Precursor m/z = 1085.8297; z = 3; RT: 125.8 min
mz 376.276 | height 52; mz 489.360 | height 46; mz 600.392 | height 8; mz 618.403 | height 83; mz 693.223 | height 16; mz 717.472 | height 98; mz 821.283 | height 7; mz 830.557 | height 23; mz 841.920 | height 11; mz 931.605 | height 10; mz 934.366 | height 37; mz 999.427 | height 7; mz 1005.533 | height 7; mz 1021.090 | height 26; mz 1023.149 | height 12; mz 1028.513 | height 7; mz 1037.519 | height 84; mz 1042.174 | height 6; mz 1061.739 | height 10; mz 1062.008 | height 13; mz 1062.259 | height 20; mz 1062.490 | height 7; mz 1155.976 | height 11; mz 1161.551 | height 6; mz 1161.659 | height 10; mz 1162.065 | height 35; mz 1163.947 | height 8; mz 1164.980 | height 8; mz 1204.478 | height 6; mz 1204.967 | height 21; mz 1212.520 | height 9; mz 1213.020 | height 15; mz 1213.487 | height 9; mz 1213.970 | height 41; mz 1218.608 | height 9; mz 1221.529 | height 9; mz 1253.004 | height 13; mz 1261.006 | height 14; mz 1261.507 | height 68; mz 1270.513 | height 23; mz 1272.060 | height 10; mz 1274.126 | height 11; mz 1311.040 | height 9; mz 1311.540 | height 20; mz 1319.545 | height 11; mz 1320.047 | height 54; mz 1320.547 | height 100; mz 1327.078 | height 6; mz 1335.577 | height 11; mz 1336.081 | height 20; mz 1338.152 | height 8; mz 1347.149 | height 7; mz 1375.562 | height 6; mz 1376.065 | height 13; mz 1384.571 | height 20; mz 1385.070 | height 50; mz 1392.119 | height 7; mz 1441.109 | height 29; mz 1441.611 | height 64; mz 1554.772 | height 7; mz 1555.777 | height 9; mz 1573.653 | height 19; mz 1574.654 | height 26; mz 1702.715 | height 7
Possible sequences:
1. [Acetyl]-MDM[Oxidation]QEQIS[Phospho]DK[TMT6plex]GADDYDDTLVELK[TMT6plex] [55%]
2. [Acetyl]-M[Oxidation]DMQEQIS[Phospho]DK[TMT6plex]GADDYDDTLVELK[TMT6plex] [40%]
Source protein: Pre-mRNA-splicing factor CWF7, putative (PF3D7_0614400, C6KSY5); Location: 1-23; Species: Plasmodium falciparum
Annotated peaks (first sequence): 376.276 -> y1, 489.360 -> y2, 600.392 -> y3-H2O, 618.403 -> y3, 693.223 -> b5, 717.472 -> y4, 821.283 -> b6, 830.557 -> y5, 841.920 -> y13++, 931.605 -> y6, 934.366 -> b7, 1161.659 -> y8, 1261.006 -> b19-H2O++, 1261.507 -> b19-NH3++, 1311.040 -> b20-NH3++, 1311.540 -> b20-NH3++ iso1, 1319.545 -> b20++, 1338.152 -> y19-NH3++, 1375.562 -> b21-NH3++, 1376.065 -> b21-NH3++ iso1, 1554.772 -> y11, 1555.777 -> y11 iso1, 1573.653 -> b10, 1574.654 -> b10 iso1

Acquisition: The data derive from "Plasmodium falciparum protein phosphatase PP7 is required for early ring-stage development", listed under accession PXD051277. Species sampled: Plasmodium falciparum 3D7. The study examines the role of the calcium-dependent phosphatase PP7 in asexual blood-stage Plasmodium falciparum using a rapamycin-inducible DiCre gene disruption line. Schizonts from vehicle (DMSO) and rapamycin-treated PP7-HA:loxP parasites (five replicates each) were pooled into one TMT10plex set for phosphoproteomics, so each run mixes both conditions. Sample conditions: strain: 3D7 DiCre PP7-HA:loxP; material: schizonts (saponin-lysed parasite pellet); medium: RPMI 1640 with Albumax II in human erythrocytes; extract: SMOAC phosphopeptide enrichment, basic reversed-phase fractionation; tmt channels: vehicle (DMSO) vs rapamycin-induced PP7 disruption, 5 each; fraction: fraction 4. The proteins were cleaved with trypsin. The instrument was Orbitrap Eclipse, and the fragmentation method was CID.